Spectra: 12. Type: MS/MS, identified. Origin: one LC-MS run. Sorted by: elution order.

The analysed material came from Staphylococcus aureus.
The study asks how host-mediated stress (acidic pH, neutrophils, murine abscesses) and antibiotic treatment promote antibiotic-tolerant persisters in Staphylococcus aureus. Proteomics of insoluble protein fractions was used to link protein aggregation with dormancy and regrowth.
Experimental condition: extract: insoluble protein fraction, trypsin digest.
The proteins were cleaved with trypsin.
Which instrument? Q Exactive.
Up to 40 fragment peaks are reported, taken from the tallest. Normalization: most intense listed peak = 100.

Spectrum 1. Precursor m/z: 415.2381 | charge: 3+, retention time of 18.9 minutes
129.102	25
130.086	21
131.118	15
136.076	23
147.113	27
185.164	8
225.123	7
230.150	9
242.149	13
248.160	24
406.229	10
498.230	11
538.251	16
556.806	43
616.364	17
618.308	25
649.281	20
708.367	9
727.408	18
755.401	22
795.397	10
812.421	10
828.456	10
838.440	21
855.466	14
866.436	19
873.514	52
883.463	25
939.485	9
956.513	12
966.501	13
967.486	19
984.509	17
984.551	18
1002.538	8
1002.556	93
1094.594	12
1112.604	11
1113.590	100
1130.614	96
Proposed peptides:
#1 IQETRPLSATK - 0.99
Molecular formula: C53H94N16O18 | Mass error: -0.6 ppm | Explained intensity: 62% | Protein match: Small ribosomal subunit protein uS17 (rpsQ, Q99S30) | Protein positions: 63-73 | Order not fixed by the main ion series: T4-R5, P6-L7, S8-A9
What each peak is:
147.113  y1 +K
248.160  y2 +T
406.229  y4 +SA
616.364  y6 +PL
873.514  y8 +TR
1002.556  y9 +E
1130.614  y10 +Q
242.149  b2 +IQ
129.102  y1-H2O
130.086  y1-NH3
230.150  y2-H2O
984.551  y9-H2O
1112.604  y10-H2O
1113.590  y10-NH3
556.806  y10-H2O(2+)
225.123  b2-NH3
708.367  b6-NH3

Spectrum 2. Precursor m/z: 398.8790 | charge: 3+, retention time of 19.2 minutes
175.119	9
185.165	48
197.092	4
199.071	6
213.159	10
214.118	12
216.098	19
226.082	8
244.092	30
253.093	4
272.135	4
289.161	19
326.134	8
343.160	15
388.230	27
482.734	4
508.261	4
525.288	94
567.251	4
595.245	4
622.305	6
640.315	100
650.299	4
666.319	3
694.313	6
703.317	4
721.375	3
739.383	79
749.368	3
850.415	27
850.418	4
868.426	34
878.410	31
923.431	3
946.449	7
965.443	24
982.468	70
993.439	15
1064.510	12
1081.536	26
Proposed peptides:
#1 IVNEVDHVNR - 0.99
Molecular formula: C50H83N17O17 | Mass error: -0.1 ppm | Explained intensity: 84% | Protein match: GMP synthase [glutamine-hydrolyzing] (guaA, P64296) | Protein positions: 488-497 | Order not fixed by the main ion series: none
What each peak is:
175.119  y1 +R
289.161  y2 +N
388.230  y3 +V
525.288  y4 +H
640.315  y5 +D
739.383  y6 +V
868.426  y7 +E
982.468  y8 +N
1081.536  y9 +V
213.159  b2 +IV
272.135  y2-NH3
508.261  y4-NH3
622.305  y5-H2O
721.375  y6-H2O
850.418  y7-H2O
965.443  y8-NH3
482.734  y8-H2O(2+)
1064.510  y9-NH3
185.165  a2
214.118  int(VN)
216.098  int(NE-CO)
226.082  int(NE-H2O)
244.092  int(NE)
253.093  int(DH)
343.160  int(VNE)

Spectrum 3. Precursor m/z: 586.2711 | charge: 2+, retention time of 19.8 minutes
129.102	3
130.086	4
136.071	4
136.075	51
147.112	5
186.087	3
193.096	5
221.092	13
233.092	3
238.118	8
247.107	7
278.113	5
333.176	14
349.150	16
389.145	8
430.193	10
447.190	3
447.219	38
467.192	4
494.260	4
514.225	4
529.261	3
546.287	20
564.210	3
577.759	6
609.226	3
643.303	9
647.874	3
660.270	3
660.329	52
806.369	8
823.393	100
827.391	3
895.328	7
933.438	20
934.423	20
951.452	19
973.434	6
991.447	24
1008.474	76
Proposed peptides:
#1 YGQYNVNGEK - 0.99
Molecular formula: C51H74N14O18 | Mass error: -2.5 ppm | Explained intensity: 88% | Order not fixed by the main ion series: G8-E9
What each peak is:
147.112  y1 +K
333.176  y3 +GE
447.219  y4 +N
546.287  y5 +V
660.329  y6 +N
823.393  y7 +Y
951.452  y8 +Q
1008.474  y9 +G
221.092  b2 +YG
349.150  b3 +Q
129.102  y1-H2O
130.086  y1-NH3
430.193  y4-NH3
529.261  y5-NH3
643.303  y6-NH3
806.369  y7-NH3
933.438  y8-H2O
934.423  y8-NH3
991.447  y9-NH3
609.226  b5-NH3
193.096  a2
577.759  p-NH3(2+)
186.087  int(GQ)
278.113  int(YN)
136.075  Y immonium

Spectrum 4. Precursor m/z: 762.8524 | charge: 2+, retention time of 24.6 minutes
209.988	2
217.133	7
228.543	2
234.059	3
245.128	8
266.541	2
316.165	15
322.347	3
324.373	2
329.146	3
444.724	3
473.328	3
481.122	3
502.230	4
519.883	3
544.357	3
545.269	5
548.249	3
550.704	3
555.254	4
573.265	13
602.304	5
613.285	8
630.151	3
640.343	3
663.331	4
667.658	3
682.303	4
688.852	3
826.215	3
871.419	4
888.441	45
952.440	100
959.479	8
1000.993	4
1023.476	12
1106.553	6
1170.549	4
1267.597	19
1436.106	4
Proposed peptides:
#1 AGEPFAPGANPM[Oxidation]HGR - 0.90
Molecular formula: C65H97N21O20S | Mass error: -2.4 ppm | Explained intensity: 78% | Protein match: Formate acetyltransferase (pflB, Q99WZ7) | Protein positions: 620-634 | Order not fixed by the main ion series: A1-E3, P7-N10, P11-R15
What each peak is:
613.285  y5
952.440  y9
1023.476  y10 +A
1170.549  y11 +F
1267.597  y12 +P
502.230  b5
573.265  b6 +A
663.331  y6-CH4SO
888.441  y9-CH4SO
959.479  y10-CH4SO
1106.553  y11-CH4SO
555.254  b6-H2O
545.269  a6
217.133  int(PF-CO)
245.128  int(PF)
316.165  int(PFA)

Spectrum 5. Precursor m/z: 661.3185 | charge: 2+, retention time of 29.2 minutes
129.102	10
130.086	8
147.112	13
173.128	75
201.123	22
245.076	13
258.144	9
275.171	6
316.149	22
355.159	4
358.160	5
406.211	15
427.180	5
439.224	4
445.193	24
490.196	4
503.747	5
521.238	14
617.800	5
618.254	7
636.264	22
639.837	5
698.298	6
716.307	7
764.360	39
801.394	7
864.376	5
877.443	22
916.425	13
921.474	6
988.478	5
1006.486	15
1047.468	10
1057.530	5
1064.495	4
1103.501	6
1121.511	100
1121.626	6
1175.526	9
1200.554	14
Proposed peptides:
#1 SIDEIKDDMQK - 0.99
Molecular formula: C54H92N14O22S | Mass error: -0.5 ppm | Explained intensity: 89% | Protein match: Transcription-repair-coupling factor (mfd, Q99WA0) | Protein positions: 626-636 | Order not fixed by the main ion series: none
What each peak is:
147.112  y1 +K
275.171  y2 +Q
406.211  y3 +M
521.238  y4 +D
636.264  y5 +D
764.360  y6 +K
877.443  y7 +I
439.224  y7(2+)
1006.486  y8 +E
503.747  y8(2+)
1121.511  y9 +D
617.800  y10(2+) +I
201.123  b2 +SI
316.149  b3 +D
445.193  b4 +E
801.394  b7 +IKD
916.425  b8 +D
1047.468  b9 +M
1175.526  b10 +Q
129.102  y1-H2O
130.086  y1-NH3
258.144  y2-NH3
618.254  y5-H2O
988.478  y8-H2O
1103.501  y9-H2O
427.180  b4-H2O
173.128  a2
245.076  int(DE)
358.160  int(IDE)
490.196  int(KDDM)

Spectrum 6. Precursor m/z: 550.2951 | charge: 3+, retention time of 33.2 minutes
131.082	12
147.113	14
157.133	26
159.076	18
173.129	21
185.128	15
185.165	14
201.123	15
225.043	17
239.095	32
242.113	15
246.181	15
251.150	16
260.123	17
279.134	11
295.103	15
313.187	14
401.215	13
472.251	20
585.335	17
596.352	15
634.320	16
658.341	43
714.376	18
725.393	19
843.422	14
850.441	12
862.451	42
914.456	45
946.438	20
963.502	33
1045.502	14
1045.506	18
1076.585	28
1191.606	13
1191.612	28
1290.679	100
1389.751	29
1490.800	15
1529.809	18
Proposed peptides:
#1 TGTVVDLTHEGHGVVK - 0.99
Molecular formula: C71H117N21O24 | Mass error: +3.3 ppm | Explained intensity: 52% | Protein match: Uncharacterized RNA methyltransferase SAV1897 (SAV1897, Q99SY9) | Protein positions: 11-26 | Order not fixed by the main ion series: T1-G2, G11-G13
What each peak is:
147.113  y1 +K
246.181  y2 +V
173.129  y3(2+) +V
596.352  y6 +GHG
725.393  y7 +E
862.451  y8 +H
963.502  y9 +T
1076.585  y10 +L
1191.612  y11 +D
1290.679  y12 +V
1389.751  y13 +V
1490.800  y14 +T
159.076  b2 +TG
260.123  b3 +T
1529.809  y15-H2O
242.113  b3-H2O
131.082  a2
201.123  int(TV)

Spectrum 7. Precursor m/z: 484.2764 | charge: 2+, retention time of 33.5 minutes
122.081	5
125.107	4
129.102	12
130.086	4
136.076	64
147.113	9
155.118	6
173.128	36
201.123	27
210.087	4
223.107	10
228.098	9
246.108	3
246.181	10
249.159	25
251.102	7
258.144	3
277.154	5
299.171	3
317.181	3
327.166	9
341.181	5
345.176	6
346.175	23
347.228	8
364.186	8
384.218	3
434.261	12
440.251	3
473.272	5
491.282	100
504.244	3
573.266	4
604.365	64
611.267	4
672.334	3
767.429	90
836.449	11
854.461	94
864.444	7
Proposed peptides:
#1 LSYIGSTVK - 0.99
Molecular formula: C44H74N10O14 | Mass error: -0.4 ppm | Explained intensity: 91% | Protein match: Putative lipid kinase SAV0726 (SAV0726, Q99VP7) | Protein positions: 167-175 | Order not fixed by the main ion series: none
What each peak is:
147.113  y1 +K
246.181  y2 +V
347.228  y3 +T
434.261  y4 +S
491.282  y5 +G
604.365  y6 +I
767.429  y7 +Y
384.218  y7(2+)
854.461  y8 +S
201.123  b2 +LS
364.186  b3 +Y
129.102  y1-H2O
130.086  y1-NH3
473.272  y5-H2O
836.449  y8-H2O
346.175  b3-H2O
173.128  a2
223.107  int(SY-CO)
228.098  int(GST-H2O)
246.108  int(GST)
249.159  int(YI-CO)
251.102  int(SY)
258.144  int(IGS)
277.154  int(YI)
345.176  int(GSTV)
136.076  Y immonium

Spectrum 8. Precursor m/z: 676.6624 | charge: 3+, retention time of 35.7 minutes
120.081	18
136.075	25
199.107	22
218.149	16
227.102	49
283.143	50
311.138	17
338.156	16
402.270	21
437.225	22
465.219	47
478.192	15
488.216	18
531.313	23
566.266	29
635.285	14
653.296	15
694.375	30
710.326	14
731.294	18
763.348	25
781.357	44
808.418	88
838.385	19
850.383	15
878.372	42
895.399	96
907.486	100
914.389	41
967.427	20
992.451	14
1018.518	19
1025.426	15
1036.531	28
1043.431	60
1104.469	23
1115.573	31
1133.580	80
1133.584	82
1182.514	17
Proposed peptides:
#1 GGNHVTSQNPEVNYEALAK - 0.99
Molecular formula: C86H134N26O31 | Mass error: -2.7 ppm | Explained intensity: 70% | Protein match: Chaperone protein ClpB (clpB, Q99VB5) | Protein positions: 144-162 | Order not fixed by the main ion series: G1-V5, A16-L17, A18-K19
What each peak is:
218.149  y2 +AK
402.270  y4 +AL
531.313  y5 +E
694.375  y6 +Y
808.418  y7 +N
907.486  y8 +V
1036.531  y9 +E
1133.584  y10 +P
465.219  b5
566.266  b6 +T
653.296  b7 +S
781.357  b8 +Q
895.399  b9 +N
992.451  b10 +P
1018.518  y9-H2O
1115.573  y10-H2O
635.285  b7-H2O
763.348  b8-H2O
878.372  b9-NH3
488.216  b10-NH3(2+)
1104.469  b11-NH3
437.225  a5
199.107  int(PE-CO)
227.102  int(PE)
478.192  int(NYEA)
136.075  Y immonium

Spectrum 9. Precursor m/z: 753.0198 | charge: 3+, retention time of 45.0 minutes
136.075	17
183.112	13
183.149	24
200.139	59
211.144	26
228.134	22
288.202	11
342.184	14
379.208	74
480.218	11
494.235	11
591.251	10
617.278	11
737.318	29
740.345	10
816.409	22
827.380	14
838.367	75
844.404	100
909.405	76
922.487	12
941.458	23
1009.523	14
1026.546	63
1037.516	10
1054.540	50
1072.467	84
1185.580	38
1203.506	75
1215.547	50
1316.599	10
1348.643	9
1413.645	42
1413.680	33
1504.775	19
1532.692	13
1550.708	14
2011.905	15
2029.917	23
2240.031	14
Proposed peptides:
#1 NLENHVHPLMYATENDGFR - 0.99
Molecular formula: C98H145N29O31S | Mass error: -0.3 ppm | Explained intensity: 85% | Protein match: Protein-arginine kinase (mcsB, P65205) | Protein positions: 32-50 | Order not fixed by the main ion series: N1-L2, E3-V6, E14-N15, G17-R19
What each peak is:
379.208  y3 +GFR
494.235  y4 +D
737.318  y6 +EN
838.367  y7 +T
909.405  y8 +A
1072.467  y9 +Y
1203.506  y10 +M
1316.599  y11 +L
1413.645  y12 +P
1550.708  y13 +H
2029.917  y17
228.134  b2 +NL
844.404  b7
941.458  b8 +P
1054.540  b9 +L
1185.580  b10 +M
1348.643  b11 +Y
1532.692  y13-H2O
2011.905  y17-H2O
591.251  b5-NH3
827.380  b7-NH3
1037.516  b9-NH3
200.139  a2
816.409  a7
1026.546  a9
183.149  int(PL-CO)
211.144  int(PL)
342.184  int(PLM)
480.218  int(ENHV)
136.075  Y immonium

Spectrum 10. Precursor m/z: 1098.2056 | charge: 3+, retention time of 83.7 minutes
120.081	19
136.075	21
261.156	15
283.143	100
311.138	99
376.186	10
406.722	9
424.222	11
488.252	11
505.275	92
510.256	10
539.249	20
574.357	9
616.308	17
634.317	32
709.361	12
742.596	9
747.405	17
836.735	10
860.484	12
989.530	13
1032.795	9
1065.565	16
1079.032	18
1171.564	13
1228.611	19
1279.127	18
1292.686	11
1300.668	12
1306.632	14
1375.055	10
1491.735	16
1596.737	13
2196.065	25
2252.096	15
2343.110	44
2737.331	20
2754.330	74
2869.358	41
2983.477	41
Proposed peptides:
#1 YFIDPTTLGEGGLKEYFENEELIEPFNK - 0.90
Molecular formula: C153H222N32O49 | Mass error: +2.6 ppm | Explained intensity: 67% | Protein match: DNA-directed RNA polymerase subunit beta' (rpoC, P60284) | Protein positions: 594-621 | Order not fixed by the main ion series: Y1-F2, P5-L8, G9-E20, P25-F26, N27-K28
What each peak is:
261.156  y2 +NK
505.275  y4 +PF
634.317  y5 +E
747.405  y6 +I
860.484  y7 +L
989.530  y8 +E
1171.564  y20(2+)
2754.330  y24
2869.358  y25 +D
1491.735  y26(2+) +I
311.138  b2 +YF
424.222  b3 +I
539.249  b4 +D
488.252  y4-NH3
616.308  y5-H2O
2737.331  y24-NH3
283.143  a2
376.186  int(FID)
120.081  F immonium
136.075  Y immonium

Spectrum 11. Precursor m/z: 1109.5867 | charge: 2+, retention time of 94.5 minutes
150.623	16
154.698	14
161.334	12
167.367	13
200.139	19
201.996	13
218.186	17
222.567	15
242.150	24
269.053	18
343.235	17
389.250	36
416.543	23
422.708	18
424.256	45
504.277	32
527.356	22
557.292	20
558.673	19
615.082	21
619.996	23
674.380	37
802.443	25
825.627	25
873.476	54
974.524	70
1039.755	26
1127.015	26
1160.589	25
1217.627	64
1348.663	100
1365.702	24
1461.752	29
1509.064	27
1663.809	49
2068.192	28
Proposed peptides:
#1 TVGIAISDIMGWTAQGLDTLR - 0.90
Molecular formula: C97H160N26O31S | Mass error: +5.6 ppm | Explained intensity: 54% | Protein match: Putative pre-16S rRNA nuclease (SAV1616, P67489) | Protein positions: 15-35 | Order not fixed by the main ion series: T1-I6, S7-D8, G11-W12, G16-L17, T19-R21
What each peak is:
389.250  y3 +TLR
504.277  y4 +D
674.380  y6 +GL
802.443  y7 +Q
873.476  y8 +A
974.524  y9 +T
1217.627  y11 +GW
1348.663  y12 +M
1461.752  y13 +I
1663.809  y15 +SD
424.256  b5-H2O
242.150  int(GIA)

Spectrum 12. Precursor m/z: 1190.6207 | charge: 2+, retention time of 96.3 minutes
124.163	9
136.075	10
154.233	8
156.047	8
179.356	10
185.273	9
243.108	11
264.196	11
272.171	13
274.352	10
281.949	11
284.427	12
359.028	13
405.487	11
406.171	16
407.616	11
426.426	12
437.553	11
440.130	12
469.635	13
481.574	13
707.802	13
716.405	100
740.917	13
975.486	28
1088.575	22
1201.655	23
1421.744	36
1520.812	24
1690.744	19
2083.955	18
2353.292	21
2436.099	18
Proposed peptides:
#1 GYNAVNQIVGYLLSGDPAYIPR - 0.90
Molecular formula: C109H166N28O32 | Mass error: +1.9 ppm | Explained intensity: 50% | Protein match: UPF0297 protein SAV1617 (SAV1617, P60358) | Protein positions: 35-56 | Order not fixed by the main ion series: G1-A4, V5-I8, G10-Y11, S14-D16, P17-I20, P21-R22
What each peak is:
272.171  y2 +PR
716.405  y6
975.486  y9 +SGD
1088.575  y10 +L
1201.655  y11 +L
1421.744  y13 +GY
1520.812  y14 +V
406.171  b4
243.108  int(NQ)
136.075  Y immonium